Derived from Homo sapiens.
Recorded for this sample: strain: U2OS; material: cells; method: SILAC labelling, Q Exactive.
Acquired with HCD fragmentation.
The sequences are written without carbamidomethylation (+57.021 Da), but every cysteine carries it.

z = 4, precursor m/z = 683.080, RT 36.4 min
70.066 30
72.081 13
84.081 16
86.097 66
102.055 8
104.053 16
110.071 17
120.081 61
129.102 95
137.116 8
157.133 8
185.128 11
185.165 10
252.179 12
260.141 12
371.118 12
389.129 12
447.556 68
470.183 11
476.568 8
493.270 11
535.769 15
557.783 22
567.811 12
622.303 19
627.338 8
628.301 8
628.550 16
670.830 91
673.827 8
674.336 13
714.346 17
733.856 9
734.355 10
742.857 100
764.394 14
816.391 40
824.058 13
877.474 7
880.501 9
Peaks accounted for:
Imm-P 70.066
Imm-K-NH3 84.081
Imm-L/I 86.097
Imm-E 102.055
Imm-M 104.053
Imm-F 120.081
b2 260.141
y12(3+) 447.556
y13(3+) 476.568
y10(2+) 557.783
y11(2+) 622.303
y12(2+) 670.830
y13(2+) 714.346
y14-H2O(2+) 733.856
y14-H2O(2+) isotope 734.355
y14(2+) 742.857
y15(2+) 816.391
y24(3+) 824.058
Proposed peptide: MKPPGGESSNLFGSPEEATPSSRPNR, strong
Modifications: none | Molecular formula: C114H181N35O41S | Monoisotopic mass: 2728.2875 Da | Cleavages seen: 7 of 25 | From protein: Jupiter microtubule associated homolog 2 (JPT2, Q9H910) | Location: 17-42 | Taxon: Homo sapiens | Neutral mass: 2728.291 Da